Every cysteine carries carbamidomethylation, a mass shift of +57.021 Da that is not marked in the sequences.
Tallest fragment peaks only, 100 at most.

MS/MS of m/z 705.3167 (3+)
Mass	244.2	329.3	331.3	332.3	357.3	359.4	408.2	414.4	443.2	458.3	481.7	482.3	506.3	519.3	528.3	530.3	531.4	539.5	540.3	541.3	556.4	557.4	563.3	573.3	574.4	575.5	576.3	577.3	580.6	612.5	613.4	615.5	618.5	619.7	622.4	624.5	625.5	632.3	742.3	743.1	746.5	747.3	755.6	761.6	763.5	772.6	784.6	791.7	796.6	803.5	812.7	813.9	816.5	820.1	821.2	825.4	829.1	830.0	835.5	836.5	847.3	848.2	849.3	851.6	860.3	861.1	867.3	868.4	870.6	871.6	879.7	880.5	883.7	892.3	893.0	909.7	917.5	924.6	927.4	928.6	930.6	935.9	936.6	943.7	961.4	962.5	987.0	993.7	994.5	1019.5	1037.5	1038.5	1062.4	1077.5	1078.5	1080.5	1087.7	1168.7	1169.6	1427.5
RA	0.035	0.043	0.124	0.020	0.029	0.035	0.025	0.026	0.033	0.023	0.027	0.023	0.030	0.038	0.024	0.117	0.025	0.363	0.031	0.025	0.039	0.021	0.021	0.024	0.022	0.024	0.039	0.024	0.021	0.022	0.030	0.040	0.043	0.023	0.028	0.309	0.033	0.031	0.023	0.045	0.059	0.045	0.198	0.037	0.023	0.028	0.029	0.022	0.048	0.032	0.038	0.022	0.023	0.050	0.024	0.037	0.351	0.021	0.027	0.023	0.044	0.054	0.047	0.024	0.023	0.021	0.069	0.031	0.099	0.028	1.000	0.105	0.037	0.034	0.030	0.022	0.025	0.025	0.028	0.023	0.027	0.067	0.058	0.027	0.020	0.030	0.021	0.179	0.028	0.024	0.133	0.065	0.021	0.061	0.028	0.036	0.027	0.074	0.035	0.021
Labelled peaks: 879.7 is y15++ | 539.5 is y9++ | 829.1 is y14++ | 624.5 is y11++ | 755.6 is y13++ | 993.7 is y17++ | 1037.5 is b10 | 331.3 is y3 | 530.3 is y9-H2O++ | 870.6 is y15-H2O++ | 867.3 is b8 | 1038.5 is b10 isotope | 1077.5 is y9 | 825.4 is y7 | 244.2 is b3 | 868.4 is b8 isotope | 962.5 is y8 | 357.3 is b4 | 1078.5 is y9 isotope | 924.6 is b9 | 458.3 is b5
Call: GADITM[+15.9949]VYGIN[+0.9840]HESYDPSK (good) or GADLTM[+15.9949]VYGIN[+0.9840]HESYDPSK (speculative)
I/L variants: identical fragment masses.
Mass error: -1.3 ppm; Intensity explained: 57%; Bonds covered: 11 of 18; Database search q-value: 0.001; Neutral mass: 2112.928 Da; Order not fixed by the main ion series: G1-A2, V7-Y8, E13-D16, P17-K19

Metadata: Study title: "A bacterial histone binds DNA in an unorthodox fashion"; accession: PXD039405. Sample conditions: organism: Bdellovibrio bacteriovorus; material: cells; extract: sucrose gradient top fraction (soluble cytosolic proteins); method: LTQ Orbitrap Velos, CID, 120 min stepped gradient. Proteins were cut into peptides with trypsin. Ions fragmented via CID. Fragment m/z values are accurate only to about 0.5.